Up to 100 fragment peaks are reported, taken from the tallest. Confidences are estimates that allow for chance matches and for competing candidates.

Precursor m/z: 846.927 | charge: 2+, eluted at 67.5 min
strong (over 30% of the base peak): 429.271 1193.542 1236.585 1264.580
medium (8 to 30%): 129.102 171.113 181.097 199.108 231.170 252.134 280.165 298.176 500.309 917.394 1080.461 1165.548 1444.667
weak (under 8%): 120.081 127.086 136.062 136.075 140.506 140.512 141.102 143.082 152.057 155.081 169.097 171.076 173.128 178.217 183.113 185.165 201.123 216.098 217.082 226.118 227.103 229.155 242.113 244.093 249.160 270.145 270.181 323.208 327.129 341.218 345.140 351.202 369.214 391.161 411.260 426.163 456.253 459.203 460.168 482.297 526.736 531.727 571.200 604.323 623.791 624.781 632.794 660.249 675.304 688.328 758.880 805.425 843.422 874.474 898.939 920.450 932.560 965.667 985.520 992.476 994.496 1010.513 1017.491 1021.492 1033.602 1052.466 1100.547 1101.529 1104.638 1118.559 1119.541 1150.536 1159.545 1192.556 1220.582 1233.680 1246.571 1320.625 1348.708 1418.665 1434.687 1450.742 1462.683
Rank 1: GGETDEATRYIAPTVL (99%)
Modified residues: none
Formula: C73H117N19O27
Calculated monoisotopic mass: 1691.8366 Da
Protein match: Aldehyde dehydrogenase family 3 member A2 (ALDH3A2, P51648)
Organism: Homo sapiens
Stretches of unproven order: G1-E3, P13-T14, V15-L16
Labelled peaks: 1264.580 -> b12, 1193.542 -> b11, 429.271 -> y4, 1236.585 -> a12, 1165.548 -> a11, 181.097 -> int PT-H2O, 280.165 -> int PTV-H2O, 1080.461 -> b10, 199.108 -> int PT, 231.170 -> y2, 1444.667 -> b14-H2O, 252.134 -> int APT-H2O, 917.394 -> b9, 171.113 -> int PT-CO, 298.176 -> int PTV, 500.309 -> y5, 270.145 -> int APT, 1462.683 -> b14, 201.123 -> int TV, 244.093 -> b3, 1052.466 -> a10, 1233.680 -> y11, 932.560 -> y8, 1104.638 -> y10, 169.097 -> int AP, 369.214 -> int APTV, 1348.708 -> y12, 136.075 -> imm Y, 1033.602 -> y9, 1434.687 -> a14, 173.128 -> int TV-CO, 141.102 -> int AP-CO, 459.203 -> b9++, 632.794 -> b12++, 183.113 -> int TV-H2O, 1246.571 -> b12-H2O, 411.260 -> y4-H2O, 623.791 -> b12-H2O++, 460.168 -> b5, 571.200 -> b6-H2O, 217.082 -> int TD, 345.140 -> b4, 327.129 -> b4-H2O, 660.249 -> b7, 482.297 -> y5-H2O, 216.098 -> a3, 531.727 -> b10-H2O++

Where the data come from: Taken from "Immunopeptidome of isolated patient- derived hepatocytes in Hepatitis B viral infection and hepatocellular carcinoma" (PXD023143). Species sampled: Homo sapiens. Sample conditions: extract: HLA-I bound peptides (immunoprecipitation). These peptides were analyzed without prior protease digestion. Precursors were fragmented using HCD; instrument: Orbitrap Fusion Lumos.